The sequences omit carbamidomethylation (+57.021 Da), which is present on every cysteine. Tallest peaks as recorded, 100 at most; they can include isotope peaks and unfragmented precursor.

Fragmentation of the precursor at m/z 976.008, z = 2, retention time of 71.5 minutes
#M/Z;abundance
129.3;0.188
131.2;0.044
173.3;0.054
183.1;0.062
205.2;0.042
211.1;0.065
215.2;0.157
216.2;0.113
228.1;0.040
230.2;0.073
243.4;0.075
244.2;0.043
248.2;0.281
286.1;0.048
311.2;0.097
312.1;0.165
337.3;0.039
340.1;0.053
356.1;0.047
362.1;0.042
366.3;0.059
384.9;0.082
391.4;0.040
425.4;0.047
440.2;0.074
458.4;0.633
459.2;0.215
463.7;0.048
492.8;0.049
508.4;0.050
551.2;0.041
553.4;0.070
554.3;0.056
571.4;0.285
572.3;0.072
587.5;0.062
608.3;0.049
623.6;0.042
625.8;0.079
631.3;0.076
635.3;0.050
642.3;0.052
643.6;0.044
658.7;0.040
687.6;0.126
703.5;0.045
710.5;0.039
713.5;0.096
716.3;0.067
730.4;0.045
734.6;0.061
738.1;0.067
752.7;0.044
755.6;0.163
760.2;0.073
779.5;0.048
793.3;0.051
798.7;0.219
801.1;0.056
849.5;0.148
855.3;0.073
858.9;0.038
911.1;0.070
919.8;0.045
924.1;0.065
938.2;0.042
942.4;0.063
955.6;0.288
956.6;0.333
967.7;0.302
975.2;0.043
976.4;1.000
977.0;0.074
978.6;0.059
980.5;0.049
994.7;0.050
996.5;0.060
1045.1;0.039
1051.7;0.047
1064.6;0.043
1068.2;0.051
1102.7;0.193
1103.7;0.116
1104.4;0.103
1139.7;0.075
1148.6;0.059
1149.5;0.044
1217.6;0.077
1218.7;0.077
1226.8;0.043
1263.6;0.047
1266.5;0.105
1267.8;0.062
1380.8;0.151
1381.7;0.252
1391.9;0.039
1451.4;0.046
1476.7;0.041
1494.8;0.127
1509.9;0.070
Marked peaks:
* 248.2 = y2
* 458.4 = y4
* 955.6 = y9
* 1102.7 = y10
* 1217.6 = y11
* 798.7 = y14^2
* 855.3 = y15^2
* 734.6 = b6
* 849.5 = b7
* 996.5 = b8
* 129.3 = y1-H2O
* 230.2 = y2-H2O
* 425.4 = b4-H2O
* 553.4 = b5-H2O
* 978.6 = b8-H2O
* 1476.7 = b13-NH3
* 215.2 = a2
* 571.4 = y5 or b5
* 1380.8 = y12 or b12
* 459.2 = y4 isotope
* 1103.7 = y10 isotope
What it could be:
1. ELLSKYDFPGDDIPITK, probability 99%
Formula: C90H139N19O29
Monoisotopic mass: 1949.9986 Da
Cleavages seen: 7 of 16
Protein: Elongation factor Tu (tuf, A0AAX3WDS1)
Protein positions: 156-172
Protein's organism: Methylorubrum extorquens
Precursor neutral mass: 1950.001 Da

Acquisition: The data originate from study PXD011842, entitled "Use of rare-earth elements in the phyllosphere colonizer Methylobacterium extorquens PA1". Origin (species): Methylorubrum extorquens PA1. Recorded for this sample: strain: PA1; material: bacterial cells; setting: in planta (Arabidopsis thaliana phyllosphere). Digested with trypsin. Instrument: Orbitrap Fusion, HCD. Fragment m/z values are accurate only to about 0.5.